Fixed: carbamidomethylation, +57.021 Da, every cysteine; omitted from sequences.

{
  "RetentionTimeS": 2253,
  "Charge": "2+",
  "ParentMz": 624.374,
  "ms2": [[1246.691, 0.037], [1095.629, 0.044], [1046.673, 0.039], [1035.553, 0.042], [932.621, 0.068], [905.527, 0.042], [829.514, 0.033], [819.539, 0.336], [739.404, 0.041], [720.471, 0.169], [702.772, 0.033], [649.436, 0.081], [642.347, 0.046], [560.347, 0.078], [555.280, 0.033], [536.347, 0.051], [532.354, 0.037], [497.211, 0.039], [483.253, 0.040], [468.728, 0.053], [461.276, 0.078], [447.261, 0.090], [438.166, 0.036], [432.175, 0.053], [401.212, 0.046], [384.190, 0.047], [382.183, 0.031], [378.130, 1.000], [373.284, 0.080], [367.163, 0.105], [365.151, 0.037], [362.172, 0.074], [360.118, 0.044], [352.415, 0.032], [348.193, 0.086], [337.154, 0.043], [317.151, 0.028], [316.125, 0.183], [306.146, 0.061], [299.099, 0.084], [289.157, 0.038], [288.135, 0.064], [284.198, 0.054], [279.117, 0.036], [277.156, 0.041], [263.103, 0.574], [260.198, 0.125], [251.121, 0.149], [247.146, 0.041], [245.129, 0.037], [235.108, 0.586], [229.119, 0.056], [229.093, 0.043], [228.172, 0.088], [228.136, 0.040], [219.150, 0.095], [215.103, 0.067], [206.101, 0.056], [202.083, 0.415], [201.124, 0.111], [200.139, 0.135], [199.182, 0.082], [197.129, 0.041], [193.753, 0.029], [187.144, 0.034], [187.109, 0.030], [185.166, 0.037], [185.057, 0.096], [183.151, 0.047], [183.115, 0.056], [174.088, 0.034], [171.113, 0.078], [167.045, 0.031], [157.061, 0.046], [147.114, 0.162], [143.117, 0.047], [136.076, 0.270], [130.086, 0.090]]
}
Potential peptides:
  SNNIVALYILK - very strong, 99%
Elemental formula: C58H98N14O16
Monoisotopic mass: 1246.7285 Da
Explained intensity: 35%
Backbone bonds with an ion: 9 of 10
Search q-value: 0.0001
Stretches of unproven order: S1-N2
Peak identities: 130.086 [y1-NH3]; 136.076 [Y immonium]; 147.114 [y1]; 174.088 [a2]; 185.057 [b2-NH3]; 202.083 [b2]; 260.198 [y2]; 284.198 [internal IVA]; 288.135 [a3]; 299.099 [b3-NH3]; 316.125 [b3]; 348.193 [internal ALY]; 373.284 [y3]; 447.261 [internal VALY]; 461.276 [internal ALYI]; 536.347 [y4]; 649.436 [y5]; 720.471 [y6]; 819.539 [y7]; 932.621 [y8]; 1046.673 [y9]

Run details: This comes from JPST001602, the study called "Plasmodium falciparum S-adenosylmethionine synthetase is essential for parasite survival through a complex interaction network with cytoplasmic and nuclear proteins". Experimental condition: organism: Plasmodium falciparum; strain: NF54; extract: streptavidin pull-down of biotinylated proteins; method: nanoLC-MS/MS Orbitrap Exploris 480 DDA positive mode. The proteins had been digested by trypsin. Which fragmentation method? HCD.